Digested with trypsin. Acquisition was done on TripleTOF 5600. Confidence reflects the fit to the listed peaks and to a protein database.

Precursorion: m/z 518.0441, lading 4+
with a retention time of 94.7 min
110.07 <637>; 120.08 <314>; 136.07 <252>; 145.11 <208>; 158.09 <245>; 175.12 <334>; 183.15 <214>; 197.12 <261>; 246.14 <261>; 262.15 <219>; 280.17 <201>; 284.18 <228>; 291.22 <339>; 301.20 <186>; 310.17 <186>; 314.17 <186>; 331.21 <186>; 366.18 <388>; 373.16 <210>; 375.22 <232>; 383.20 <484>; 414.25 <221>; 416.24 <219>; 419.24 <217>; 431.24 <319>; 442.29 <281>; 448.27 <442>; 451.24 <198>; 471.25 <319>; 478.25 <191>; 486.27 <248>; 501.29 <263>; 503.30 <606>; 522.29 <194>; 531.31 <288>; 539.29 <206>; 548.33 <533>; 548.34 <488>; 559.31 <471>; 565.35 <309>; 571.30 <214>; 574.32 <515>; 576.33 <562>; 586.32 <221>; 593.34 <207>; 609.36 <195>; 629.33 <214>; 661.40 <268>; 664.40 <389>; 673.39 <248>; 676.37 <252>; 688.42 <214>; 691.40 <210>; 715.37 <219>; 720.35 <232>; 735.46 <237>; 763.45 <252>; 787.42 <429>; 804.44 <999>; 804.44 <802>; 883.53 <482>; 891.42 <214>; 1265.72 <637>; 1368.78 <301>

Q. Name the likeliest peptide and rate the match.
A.
  (itraq4)-RFQIDPERPLVAQISR [99%]

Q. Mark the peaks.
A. 120.08 = immonium F, 145.11 = whole tag, 158.09 = y1-NH3, 175.12 = y1, 262.15 = y2, 301.20 = b1, 383.20 = internal PER, 431.24 = b2-NH3, 448.27 = b2, 503.30 = y4, 548.34 = a3, 559.31 = b3-NH3, 574.32 = y5, 576.33 = b3, 673.39 = y6, 787.42 = b5-NH3, 804.44 = b5, 883.53 = y8, 1265.72 = y11

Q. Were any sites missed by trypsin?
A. Yes: after R1 (1 in all).

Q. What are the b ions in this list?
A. b1, b2, b3 and b5.

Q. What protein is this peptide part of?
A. Glycosyltransferase (DN052_15390, A0A2W1KKQ9), residues 211 to 226.

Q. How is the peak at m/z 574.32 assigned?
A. m/z: 574.32 | Ion: y5 | Description: the last 5 residues (AQISR), charge 1+